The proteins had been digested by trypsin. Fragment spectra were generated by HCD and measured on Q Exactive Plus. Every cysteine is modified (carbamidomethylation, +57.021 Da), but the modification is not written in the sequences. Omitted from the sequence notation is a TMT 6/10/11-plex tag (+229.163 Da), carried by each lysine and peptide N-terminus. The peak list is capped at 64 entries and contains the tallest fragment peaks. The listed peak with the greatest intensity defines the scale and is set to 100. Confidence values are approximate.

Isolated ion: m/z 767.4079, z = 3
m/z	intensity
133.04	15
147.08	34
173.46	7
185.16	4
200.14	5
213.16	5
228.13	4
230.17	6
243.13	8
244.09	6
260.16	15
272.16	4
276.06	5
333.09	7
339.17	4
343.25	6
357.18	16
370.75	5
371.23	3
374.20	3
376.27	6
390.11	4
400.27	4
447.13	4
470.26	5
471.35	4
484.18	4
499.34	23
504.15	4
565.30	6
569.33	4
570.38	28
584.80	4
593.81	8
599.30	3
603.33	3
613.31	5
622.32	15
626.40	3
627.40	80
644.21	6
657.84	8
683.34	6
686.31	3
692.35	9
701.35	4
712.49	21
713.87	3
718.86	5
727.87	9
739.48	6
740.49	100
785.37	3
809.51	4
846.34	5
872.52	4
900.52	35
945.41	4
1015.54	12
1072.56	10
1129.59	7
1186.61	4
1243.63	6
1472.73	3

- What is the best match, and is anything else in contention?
  1) IGVAGICN[+0.9840]GGGGASALVIENLQ, probability 99%

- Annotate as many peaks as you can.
  133.04 is immonium C(cam) | 147.08 is y1 | 185.16 is LV-CO internal | 200.14 is NL-CO internal | 213.16 is LV internal | 228.13 is NL internal | 230.17 is tag ion | 243.13 is y2-NH3 | 244.09 is EN internal | 260.16 is y2 | 272.16 is SAL internal | 276.06 is CN[+0.9840] internal | 333.09 is CN[+0.9840]G internal | 343.25 is b1 | 357.18 is y3-NH3 | 371.23 is SALV internal | 374.20 is y3 | 390.11 is CN[+0.9840]GG internal | 400.27 is b2 | 470.26 is IENL internal | 471.35 is a3 | 499.34 is b3 | 570.38 is b4 | 599.30 is y5-NH3 | 627.40 is b5 | 712.49 is a6 | 740.49 is b6 | 872.52 is a7 | 900.52 is b7 | 1015.54 is b8 | 1072.56 is b9 | 1129.59 is b10 | 1186.61 is b11 | 1243.63 is b12 | 1472.73 is b15

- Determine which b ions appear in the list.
  b1, b2, b3, b4, b5, b6, b7, b8, b9, b10, b11, b12 and b15.

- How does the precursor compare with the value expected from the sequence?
  Computed m/z 767.4088, giving -1.1 ppm error.

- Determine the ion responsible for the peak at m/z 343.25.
  The m/z 343.25 peak is b1, meaning the first residue (I), charge 1+.

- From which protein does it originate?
  acetyl-CoA C-acetyltransferase (CTHT_0054890, G0SBV1, Chaetomium thermophilum), residues 377 to 398.